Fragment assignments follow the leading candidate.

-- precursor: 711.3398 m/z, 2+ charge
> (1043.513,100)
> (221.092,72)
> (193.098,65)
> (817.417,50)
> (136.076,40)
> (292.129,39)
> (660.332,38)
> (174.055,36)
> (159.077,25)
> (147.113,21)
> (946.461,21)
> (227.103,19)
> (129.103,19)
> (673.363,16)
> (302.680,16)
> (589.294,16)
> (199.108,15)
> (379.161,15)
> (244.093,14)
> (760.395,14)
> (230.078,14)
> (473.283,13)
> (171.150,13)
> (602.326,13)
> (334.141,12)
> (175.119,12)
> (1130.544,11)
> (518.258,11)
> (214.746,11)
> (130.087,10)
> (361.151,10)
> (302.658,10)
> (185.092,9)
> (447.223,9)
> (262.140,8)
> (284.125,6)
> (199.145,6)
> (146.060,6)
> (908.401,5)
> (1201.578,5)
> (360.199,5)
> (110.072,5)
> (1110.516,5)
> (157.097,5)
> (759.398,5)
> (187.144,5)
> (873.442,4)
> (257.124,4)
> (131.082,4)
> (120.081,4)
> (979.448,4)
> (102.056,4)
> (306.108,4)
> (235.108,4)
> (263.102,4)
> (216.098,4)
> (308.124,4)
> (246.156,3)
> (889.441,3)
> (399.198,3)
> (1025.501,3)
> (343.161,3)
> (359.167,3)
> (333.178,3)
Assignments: 175.119 [y1 +R], 246.156 [y2 +A], 360.199 [y3 +N], 602.326 [y5 +E[+14.0157]V], 673.363 [y6 +A], 760.395 [y7 +S], 817.417 [y8 +G], 946.461 [y9 +E], 1043.513 [y10 +P], 1130.544 [y11 +S], 1201.578 [y12 +A], 221.092 [b2 +GY], 292.129 [b3 +A], 379.161 [b4 +S], 1025.501 [y10-H2O], 361.151 [b4-H2O], 193.098 [a2], 131.082 [internal AS-CO], 157.097 [internal SP-CO], 159.077 [internal AS], 185.092 [internal SP], 199.108 [internal PE-CO], 216.098 [internal GSA], 227.103 [internal PE], 235.108 [internal YA], 284.125 [internal PEG], 102.056 [imm. E], 136.076 [imm. Y]
Interpretation: GYASPEGSAE[+14.0157]VNAR (35%)

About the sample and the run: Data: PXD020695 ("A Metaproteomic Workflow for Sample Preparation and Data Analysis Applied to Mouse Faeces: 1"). Methodological study of metaproteomics on mouse faeces, assessing sample preparation (with or without low speed centrifugation to remove debris) and data analysis strategies such as metagenome-derived versus single-organism databases and one- versus two-step searches. Metaproteome results are compared with metagenome taxonomy and function. Sample conditions: organism: mouse gut metagenome; material: faeces. The digesting enzyme was trypsin. Instrument: Q Exactive HF; fragmentation: HCD.